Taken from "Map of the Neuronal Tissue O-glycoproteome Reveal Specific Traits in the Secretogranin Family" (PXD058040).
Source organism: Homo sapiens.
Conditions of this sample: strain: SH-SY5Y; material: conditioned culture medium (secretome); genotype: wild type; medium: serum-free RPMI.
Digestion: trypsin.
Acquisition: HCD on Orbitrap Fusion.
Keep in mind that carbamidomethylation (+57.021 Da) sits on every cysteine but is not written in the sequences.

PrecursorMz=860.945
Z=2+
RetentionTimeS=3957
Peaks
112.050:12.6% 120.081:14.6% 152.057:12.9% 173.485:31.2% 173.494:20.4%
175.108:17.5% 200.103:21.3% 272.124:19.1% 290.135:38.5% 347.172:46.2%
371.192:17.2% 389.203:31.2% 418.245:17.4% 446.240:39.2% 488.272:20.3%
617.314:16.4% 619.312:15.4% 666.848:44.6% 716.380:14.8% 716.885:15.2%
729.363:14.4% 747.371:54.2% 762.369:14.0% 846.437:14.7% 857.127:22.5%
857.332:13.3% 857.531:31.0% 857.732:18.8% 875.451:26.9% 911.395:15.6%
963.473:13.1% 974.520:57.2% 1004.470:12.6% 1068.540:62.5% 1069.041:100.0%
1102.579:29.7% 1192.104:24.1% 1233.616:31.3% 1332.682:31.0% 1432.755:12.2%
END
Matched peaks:
120.081 imm(F)
175.108 y2
272.124 y3-H2O
290.135 y3
371.192 y4-H2O
389.203 y4
488.272 y5
619.312 y6
729.363 y7-H2O
747.371 y7
762.369 b7
846.437 y8
875.451 b8
974.520 b9
1102.579 b10
1233.616 b11
1332.682 b12
Top hit: LGFSEVELVQMVVDGV
Assignment confidence: near certain
Lower-ranked matches: n/a
PTMs: none | Molecular formula: C77H125N17O25S | Calculated monoisotopic mass: 1719.8753 Da | Backbone bonds with an ion: 8 of 15 | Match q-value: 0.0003 | Source protein: Creatine kinase B-type (CKB, P12277) | Taxon: Homo sapiens | Precursor neutral mass: 1719.875 Da | Termini: one end was not made by the enzyme